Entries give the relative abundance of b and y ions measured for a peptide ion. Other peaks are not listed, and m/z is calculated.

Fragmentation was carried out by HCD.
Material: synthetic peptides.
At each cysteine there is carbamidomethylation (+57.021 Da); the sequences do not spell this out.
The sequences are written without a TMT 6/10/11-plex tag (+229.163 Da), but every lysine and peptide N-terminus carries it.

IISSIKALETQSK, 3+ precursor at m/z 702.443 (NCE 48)
(343.254, 100) b1,
(376.276, 33) y1,
(456.338, 37) b2,
(463.308, 32) y2,
(543.370, 26) b3,
(550.876, 18) b6^2+,
(586.394, 12) b7^2+,
(591.366, 14) y3,
(630.402, 33) b4,
(642.936, 8) b8^2+,
(692.414, 21) y4,
(707.458, 5) b9^2+,
(743.486, 13) b5,
(821.457, 13) y5,
(934.541, 9) y6,
(1005.578, 8) y7,
(1100.744, 4) b6,
(1171.781, 2) b7,
(1362.836, 2) y8

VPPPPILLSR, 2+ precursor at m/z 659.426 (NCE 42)
(175.119, 17) y1,
(262.151, 3) y2,
(329.239, 100) b1,
(349.732, 12) y6^2+,
(375.235, 4) y3,
(398.258, 43) y7^2+,
(426.291, 8) b2,
(446.784, 19) y8^2+,
(488.319, 9) y4,
(495.311, 5) y9^2+,
(523.344, 3) b3,
(601.403, 3) y5,
(698.456, 20) y6,
(795.509, 32) y7,
(830.534, 2) b6,
(892.561, 21) y8,
(989.614, 87) y9

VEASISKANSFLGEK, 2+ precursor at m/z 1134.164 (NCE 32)
(329.239, 33) b1,
(376.276, 100) y1,
(458.281, 48) b2,
(529.318, 27) b3,
(562.340, 63) y3,
(616.350, 33) b4,
(675.424, 33) y4,
(729.434, 59) b5,
(769.951, 23) y10^2+,
(796.956, 28) b11^2+,
(816.466, 25) b6,
(822.492, 20) y5,
(826.493, 24) y11^2+,
(853.498, 39) b12^2+,
(905.527, 70) y13^2+,
(909.524, 41) y6,
(946.530, 62) b14^2+,
(970.049, 60) y14^2+,
(1023.567, 60) y7,
(1094.604, 81) y8,
(1173.724, 47) b7,
(1244.761, 52) b8,
(1358.804, 47) b9,
(1445.836, 32) b10,
(1451.862, 31) y9,
(1538.894, 81) y10,
(1739.010, 40) y12,
(1810.047, 23) y13,
(1939.090, 23) y14

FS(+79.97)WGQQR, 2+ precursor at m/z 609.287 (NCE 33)
(175.119, 86) y1,
(303.178, 25) y2,
(377.239, 51) b1,
(431.236, 12) y3,
(488.258, 40) y4,
(544.237, 18) b2,
(674.337, 100) y5,
(730.316, 3) b3,
(787.338, 8) b4,
(841.335, 3) y6,
(915.396, 11) b5,
(1043.455, 7) b6

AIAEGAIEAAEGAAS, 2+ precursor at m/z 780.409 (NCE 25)
(177.087, 9) y2,
(305.146, 17) y4,
(414.291, 9) b2,
(434.188, 17) y5,
(485.328, 9) b3,
(505.225, 9) y6,
(576.262, 4) y7,
(614.371, 17) b4,
(671.393, 9) b5,
(742.430, 78) b6,
(855.514, 100) b7,
(984.556, 78) b8,
(1055.593, 74) b9,
(1126.631, 48) b10,
(1255.673, 30) b11,
(1312.695, 9) b12,
(1383.732, 9) b13

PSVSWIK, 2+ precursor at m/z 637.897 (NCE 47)
(376.276, 100) y1,
(414.255, 98) b2,
(489.360, 47) y2,
(513.323, 47) b3,
(600.355, 72) b4,
(675.439, 19) y3,
(762.471, 23) y4,
(786.435, 17) b5,
(861.540, 4) y5,
(899.519, 4) b6,
(948.572, 3) y6

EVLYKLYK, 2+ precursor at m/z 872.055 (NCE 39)
(359.213, 100) b1,
(376.276, 52) y1,
(458.281, 68) b2,
(539.339, 21) y2,
(546.347, 5) b5^2+,
(571.365, 62) b3,
(652.423, 22) y3,
(734.429, 29) b4,
(1009.681, 11) y4,
(1091.687, 35) b5,
(1172.744, 8) y5,
(1204.771, 9) b6,
(1285.828, 7) y6,
(1384.897, 5) y7

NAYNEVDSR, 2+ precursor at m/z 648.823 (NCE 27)
(175.119, 4) y1,
(262.151, 100) y2,
(344.213, 4) b1,
(377.178, 1) y3,
(415.250, 4) b2,
(476.246, 5) y4,
(578.314, 4) b3,
(692.357, 2) b4,
(719.332, 1) y6,
(821.399, 9) b5,
(882.395, 2) y7,
(920.468, 4) b6,
(953.432, 2) y8,
(1035.495, 64) b7,
(1122.526, 2) b8

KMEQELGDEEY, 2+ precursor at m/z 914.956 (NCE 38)
(182.081, 14) y1,
(311.124, 1) y2,
(552.810, 100) b5^2+,
(587.428, 16) b1,
(609.352, 26) b6^2+,
(637.863, 15) b7^2+,
(695.376, 93) b8^2+,
(718.469, 5) b2,
(759.897, 19) b9^2+,
(824.419, 8) b10^2+,
(847.511, 9) b3,
(975.570, 9) b4,
(1104.612, 13) b5,
(1217.696, 3) b6,
(1274.718, 2) b7,
(1389.745, 4) b8

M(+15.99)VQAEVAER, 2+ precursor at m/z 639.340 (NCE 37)
(175.119, 100) y1,
(304.162, 3) y2,
(375.199, 4) y3,
(377.206, 9) b1,
(474.267, 21) y4,
(476.274, 3) b2,
(603.310, 4) y5,
(604.333, 6) b3,
(674.347, 6) y6,
(675.370, 7) b4,
(802.405, 9) y7,
(804.412, 11) b5,
(901.474, 16) y8,
(903.481, 3) b6,
(974.518, 3) b7

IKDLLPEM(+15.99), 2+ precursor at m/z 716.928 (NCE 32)
(166.053, 12) y1,
(295.096, 3) y2,
(343.254, 5) b1,
(392.149, 57) y3,
(464.815, 26) b4^2+,
(505.233, 5) y4,
(521.357, 94) b5^2+,
(569.884, 10) b6^2+,
(634.405, 40) b7^2+,
(700.512, 4) b2,
(815.539, 21) b3,
(928.623, 35) b4,
(1041.707, 100) b5,
(1090.602, 2) y7,
(1267.803, 7) b7

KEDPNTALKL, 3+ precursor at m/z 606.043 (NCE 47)
(294.218, 4) b1^2+,
(358.739, 11) b2^2+,
(416.252, 100) b3^2+,
(464.779, 3) b4^2+,
(489.360, 19) y2,
(521.800, 11) b5^2+,
(572.324, 6) b6^2+,
(587.428, 5) b1,
(602.444, 9) y3,
(607.843, 4) b7^2+,
(673.481, 6) y4,
(716.471, 2) b2,
(774.529, 3) y5,
(831.498, 12) b3,
(888.572, 2) y6,
(985.624, 6) y7,
(1042.593, 1) b5,
(1143.641, 1) b6

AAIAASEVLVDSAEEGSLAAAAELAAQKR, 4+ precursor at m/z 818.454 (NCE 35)
(175.119, 20) y1,
(366.240, 6) y4^2+,
(372.244, 5) b2,
(485.328, 14) b3,
(529.312, 6) y14^3+,
(556.366, 20) b4,
(558.340, 7) y8^2+,
(593.859, 15) y9^2+,
(627.403, 31) b5,
(629.377, 14) y10^2+,
(664.896, 21) y11^2+,
(714.435, 17) b6,
(721.438, 22) y12^2+,
(731.473, 6) y4,
(764.954, 20) y13^2+,
(793.465, 56) y14^2+,
(843.477, 100) b7,
(857.986, 42) y15^2+,
(915.594, 8) y6,
(922.507, 60) y16^2+,
(942.546, 66) b8,
(958.026, 23) y17^2+,
(1001.542, 35) y18^2+,
(1044.636, 8) y7,
(1055.630, 32) b9,
(1059.055, 45) y19^2+,
(1108.590, 24) y20^2+,
(1115.673, 12) y8,
(1154.698, 9) b10,
(1165.132, 7) y21^2+,
(1186.711, 14) y9,
(1257.748, 15) y10,
(1269.725, 5) b11,
(1328.785, 14) y11

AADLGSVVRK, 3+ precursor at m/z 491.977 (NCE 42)
(301.207, 16) b1,
(316.226, 2) y3^2+,
(365.760, 2) y4^2+,
(372.244, 13) b2,
(376.276, 52) y1,
(437.787, 3) y6^2+,
(487.271, 100) b3,
(494.329, 69) y7^2+,
(549.827, 5) b9^2+,
(551.843, 3) y8^2+,
(587.361, 10) y9^2+,
(600.355, 14) b4,
(657.377, 35) b5,
(744.409, 38) b6,
(817.546, 3) y5,
(843.477, 8) b7,
(874.567, 8) y6,
(942.546, 3) b8,
(987.651, 5) y7,
(1102.678, 2) y8,
(1173.715, 2) y9